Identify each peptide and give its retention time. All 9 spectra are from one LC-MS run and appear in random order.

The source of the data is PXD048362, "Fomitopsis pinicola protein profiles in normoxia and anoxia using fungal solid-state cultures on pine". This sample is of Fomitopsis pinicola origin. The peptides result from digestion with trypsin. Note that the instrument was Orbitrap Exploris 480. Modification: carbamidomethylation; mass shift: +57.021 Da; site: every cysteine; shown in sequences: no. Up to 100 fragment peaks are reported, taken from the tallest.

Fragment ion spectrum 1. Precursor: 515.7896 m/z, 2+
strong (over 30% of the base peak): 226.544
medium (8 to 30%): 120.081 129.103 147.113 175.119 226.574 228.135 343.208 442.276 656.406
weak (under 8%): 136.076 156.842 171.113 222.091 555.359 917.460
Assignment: LGGM(ox)TIVPAR
Conf.: 0.99
Explained peaks:
- b2, 171.113
- y1, 175.119
- b3, 228.135
- y3, 343.208
- y4, 442.276
- y5, 555.359
- y6, 656.406
RT (min): 45.7

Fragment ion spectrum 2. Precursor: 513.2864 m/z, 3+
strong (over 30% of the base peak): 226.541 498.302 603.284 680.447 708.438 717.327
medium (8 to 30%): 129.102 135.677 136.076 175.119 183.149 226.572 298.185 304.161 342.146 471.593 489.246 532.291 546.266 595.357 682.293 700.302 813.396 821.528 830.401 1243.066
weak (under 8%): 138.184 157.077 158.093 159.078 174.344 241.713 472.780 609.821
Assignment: VRLEPIINGGGQER
Conf.: 0.99
Explained peaks:
- y1-NH3, 158.093
- y1, 175.119
- b5++, 298.185
- y2, 304.161
- y4, 489.246
- b4, 498.302
- y5, 546.266
- b5, 595.357
- y6, 603.284
- a6, 680.447
- y7-NH3, 700.302
- b6, 708.438
- y7, 717.327
- y8-NH3, 813.396
- b7, 821.528
- y8, 830.401
RT (min): 35.4

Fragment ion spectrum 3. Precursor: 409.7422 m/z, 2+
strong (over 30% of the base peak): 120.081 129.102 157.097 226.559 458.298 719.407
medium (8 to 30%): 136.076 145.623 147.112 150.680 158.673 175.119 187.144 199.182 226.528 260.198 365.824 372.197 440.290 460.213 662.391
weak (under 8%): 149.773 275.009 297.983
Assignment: VGGFPTLK
Conf.: 0.99
Explained peaks:
- immonium F, 120.081
- a2, 129.102
- y1, 147.112
- b2, 157.097
- y2, 260.198
- y4-H2O, 440.290
- y4, 458.298
- y6, 662.391
- y7, 719.407
RT (min): 44.3

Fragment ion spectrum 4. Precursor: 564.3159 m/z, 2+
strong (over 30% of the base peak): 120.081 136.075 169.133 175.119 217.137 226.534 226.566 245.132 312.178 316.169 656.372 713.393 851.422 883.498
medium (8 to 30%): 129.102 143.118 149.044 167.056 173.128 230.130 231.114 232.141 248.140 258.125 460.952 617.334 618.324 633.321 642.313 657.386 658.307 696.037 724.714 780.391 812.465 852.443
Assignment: LMAVGPVVEGR
Conf.: 0.99
Explained peaks:
- y1, 175.119
- a2, 217.137
- y2, 232.141
- b2, 245.132
- b3, 316.169
- y6, 656.372
- y7, 713.393
- y8, 812.465
- y9, 883.498
RT (min): 48.2

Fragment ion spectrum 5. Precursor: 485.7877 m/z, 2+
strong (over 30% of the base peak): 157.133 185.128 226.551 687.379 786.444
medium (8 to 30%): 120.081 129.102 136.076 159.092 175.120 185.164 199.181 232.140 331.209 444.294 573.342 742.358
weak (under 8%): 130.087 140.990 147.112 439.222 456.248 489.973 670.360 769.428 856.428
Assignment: AIVNELVGR
Conf.: 0.99
Explained peaks:
- a2, 157.133
- y1, 175.120
- b2, 185.128
- y2, 232.140
- y3, 331.209
- y4, 444.294
- internal IVNE, 456.248
- y5, 573.342
- y6-NH3, 670.360
- y6, 687.379
- y7-NH3, 769.428
- y7, 786.444
RT (min): 47.5

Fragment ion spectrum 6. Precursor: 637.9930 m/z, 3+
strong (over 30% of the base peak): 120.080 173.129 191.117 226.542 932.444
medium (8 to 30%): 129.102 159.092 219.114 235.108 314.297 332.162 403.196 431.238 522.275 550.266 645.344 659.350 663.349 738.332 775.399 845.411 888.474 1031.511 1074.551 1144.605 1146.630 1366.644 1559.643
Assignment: FAPSFAFLVSGEIDHFK
Conf.: 0.99
Explained peaks:
- immonium F, 120.080
- y1-H2O, 129.102
- a2, 191.117
- b2, 219.114
- internal SF, 235.108
- internal PSF, 332.162
- b4, 403.196
- y3, 431.238
- b5, 550.266
- y5, 659.350
- internal PSFAFL, 663.349
- y7, 845.411
- y8, 932.444
- y9, 1031.511
- y10, 1144.605
RT (min): 93.2

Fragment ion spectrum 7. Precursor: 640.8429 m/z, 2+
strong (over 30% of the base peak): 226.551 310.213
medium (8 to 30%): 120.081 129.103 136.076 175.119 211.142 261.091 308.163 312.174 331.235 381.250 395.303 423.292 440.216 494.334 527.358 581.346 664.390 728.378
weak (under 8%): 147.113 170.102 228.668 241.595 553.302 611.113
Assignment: (pyro)-QTLNIM(ox)GVIHR
Conf.: 0.99
Explained peaks:
- y1, 175.119
- b3-H2O, 308.163
- y2, 312.174
- b4, 440.216
- b5, 553.302
- y5, 581.346
- y6-CH4SO, 664.390
- y6, 728.378
RT (min): 63.9

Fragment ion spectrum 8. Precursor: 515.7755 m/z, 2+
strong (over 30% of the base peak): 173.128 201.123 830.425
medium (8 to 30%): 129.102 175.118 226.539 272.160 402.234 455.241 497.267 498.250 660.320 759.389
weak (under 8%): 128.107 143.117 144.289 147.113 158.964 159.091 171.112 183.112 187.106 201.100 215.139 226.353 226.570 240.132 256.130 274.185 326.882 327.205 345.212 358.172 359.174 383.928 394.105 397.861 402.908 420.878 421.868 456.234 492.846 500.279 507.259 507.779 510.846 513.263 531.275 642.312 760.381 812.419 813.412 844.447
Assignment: TVAVEEGPTK
Conf.: 0.99
Explained peaks:
- y1-H2O, 129.102
- internal VA-CO, 143.117
- y1, 147.113
- internal VA, 171.112
- a2, 173.128
- b2-H2O, 183.112
- b2, 201.123
- internal GPT, 256.130
- b3, 272.160
- y3-H2O, 327.205
- y3, 345.212
- y4, 402.234
- parent-NH3++, 507.259
- y5-H2O, 513.263
- y5, 531.275
- y6-H2O, 642.312
- y6, 660.320
- y7, 759.389
- y8-H2O, 812.419
- y8, 830.425
RT (min): 17.0

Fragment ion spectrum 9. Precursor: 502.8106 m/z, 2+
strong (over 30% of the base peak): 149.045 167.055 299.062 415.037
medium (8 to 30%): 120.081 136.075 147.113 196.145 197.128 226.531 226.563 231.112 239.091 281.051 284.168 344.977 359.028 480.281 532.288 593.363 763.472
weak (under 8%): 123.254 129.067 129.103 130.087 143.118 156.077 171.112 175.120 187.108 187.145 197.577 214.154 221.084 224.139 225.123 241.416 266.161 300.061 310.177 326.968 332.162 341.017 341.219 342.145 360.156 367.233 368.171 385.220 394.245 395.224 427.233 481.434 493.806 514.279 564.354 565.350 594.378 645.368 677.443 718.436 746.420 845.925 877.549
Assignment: QLGLLGLYK
Conf.: 0.99
Explained peaks:
- y1-H2O, 129.103
- y1-NH3, 130.087
- immonium Y, 136.075
- y1, 147.113
- a2, 214.154
- b2-H2O, 224.139
- b2-NH3, 225.123
- y2, 310.177
- b4-H2O, 394.245
- y4, 480.281
- parent-H2O++, 493.806
- b6-H2O, 564.354
- y5, 593.363
- y7, 763.472
RT (min): 71.2